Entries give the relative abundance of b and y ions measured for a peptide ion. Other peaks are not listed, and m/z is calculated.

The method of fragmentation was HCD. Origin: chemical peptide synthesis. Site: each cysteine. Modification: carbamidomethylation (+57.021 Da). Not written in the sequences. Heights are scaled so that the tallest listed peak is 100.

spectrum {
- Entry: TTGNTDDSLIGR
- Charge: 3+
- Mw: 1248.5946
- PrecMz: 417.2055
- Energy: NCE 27
173.116|7 "y3 2+"
175.119|15 "y1"
203.103|10 "b2"
229.658|5 "y4 2+"
232.140|40 "y2"
345.224|100 "y3"
458.309|32 "y4"
545.341|16 "y5"
660.367|12 "y6"
}

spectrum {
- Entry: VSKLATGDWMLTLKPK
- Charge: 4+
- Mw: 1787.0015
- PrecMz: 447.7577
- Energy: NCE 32
147.113|24 "y1"
187.108|7 "b2"
244.166|100 "y2"
293.700|7 "y5 2+"
300.689|2 "b6 2+"
315.203|3 "b3"
350.242|7 "y6 2+"
372.261|30 "y3"
415.762|10 "y7 2+"
428.287|4 "b4"
479.753|3 "b9 2+"
485.345|24 "y4"
499.324|6 "b5"
508.802|7 "y8 2+"
534.641|2 "y14 3+"
563.652|4 "y15 3+"
586.392|93 "y5"
594.826|10 "y10 2+"
645.350|10 "y11 2+"
657.393|3 "b7"
680.868|7 "y12 2+"
699.476|66 "y6"
737.410|13 "y13 2+"
772.420|16 "b8"
830.517|17 "y7"
958.499|10 "b9"
1016.596|4 "y8"
1188.645|3 "y10"
}

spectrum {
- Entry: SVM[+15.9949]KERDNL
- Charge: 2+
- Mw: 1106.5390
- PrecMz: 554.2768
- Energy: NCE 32
132.102|3 "y1"
187.108|57 "b2"
246.145|11 "y2"
334.143|13 "b3"
387.709|8 "y6 2+"
431.708|11 "b7 2+"
461.227|93 "y7 2+"
488.729|18 "b8 2+"
510.761|12 "y8 2+"
517.273|17 "y4"
646.315|70 "y5"
774.410|100 "y6"
862.409|8 "b7"
921.446|77 "y7"
}

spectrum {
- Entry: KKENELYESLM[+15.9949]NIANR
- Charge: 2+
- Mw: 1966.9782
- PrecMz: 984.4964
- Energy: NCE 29
175.119|74 "y1"
257.197|74 "b2"
289.162|27 "y2"
360.199|78 "y3"
386.240|52 "b3"
500.283|30 "b4"
587.326|44 "y5"
629.325|61 "b5"
734.361|28 "y6"
742.409|100 "b6"
748.359|15 "b12 2+"
847.445|28 "y7"
905.473|71 "b7"
920.449|78 "y15 2+"
934.477|77 "y8"
1034.515|52 "b8"
1063.520|66 "y9"
1226.583|81 "y10"
1234.631|18 "b10"
1339.667|38 "y11"
}